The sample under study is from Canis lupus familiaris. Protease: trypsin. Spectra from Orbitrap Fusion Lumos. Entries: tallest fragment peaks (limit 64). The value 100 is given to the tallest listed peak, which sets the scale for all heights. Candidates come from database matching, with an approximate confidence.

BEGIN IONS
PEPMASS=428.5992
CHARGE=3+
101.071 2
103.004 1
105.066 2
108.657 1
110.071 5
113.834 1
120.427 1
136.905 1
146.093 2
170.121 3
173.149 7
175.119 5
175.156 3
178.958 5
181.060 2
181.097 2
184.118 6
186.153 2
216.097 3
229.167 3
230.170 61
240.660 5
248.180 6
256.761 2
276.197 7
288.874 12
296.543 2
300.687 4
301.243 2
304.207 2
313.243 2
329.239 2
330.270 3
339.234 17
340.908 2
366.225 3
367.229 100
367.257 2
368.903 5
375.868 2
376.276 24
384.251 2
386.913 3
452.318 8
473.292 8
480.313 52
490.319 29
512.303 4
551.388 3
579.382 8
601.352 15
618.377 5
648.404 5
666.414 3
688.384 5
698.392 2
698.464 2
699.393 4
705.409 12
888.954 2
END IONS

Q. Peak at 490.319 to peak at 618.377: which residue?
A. Measured gap 128.058 versus residue mass 128.059: a match to glutamine (Q).

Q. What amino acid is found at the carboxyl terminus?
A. K (lysine).

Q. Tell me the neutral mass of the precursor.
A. The calculation (m/z − 1.00728) × 3 returns 1282.776 Da.

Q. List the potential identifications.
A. [+229.1629]-HLVSQNK[+229.1629]
Conf.: confident

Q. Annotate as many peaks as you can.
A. {"101.07": "imm Q", "110.07": "imm H", "184.12": "b1++", "216.10": "int SQ", "230.17": "cleaved tag", "240.66": "b2++", "339.23": "a1", "367.23": "b1", "376.28": "y1", "452.32": "a2", "473.29": "y2-NH3", "480.31": "b2", "490.32": "y2", "551.39": "a3", "579.38": "b3", "601.35": "y3-NH3", "618.38": "y3", "648.40": "b4-H2O", "666.41": "b4", "688.38": "y4-NH3", "705.41": "y4"}

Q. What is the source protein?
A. E3 UFM1-protein ligase 1 (A0A8C0Q7A1), residues 735 to 741 (not unique: other genes encoding it, 1).

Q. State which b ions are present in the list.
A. b1, b2, b3 and b4.

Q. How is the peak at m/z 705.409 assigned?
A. m/z 705.409 is y4: the last 4 residues (SQNK), charge 1+.

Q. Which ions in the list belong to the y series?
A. y1, y2, y3 and y4.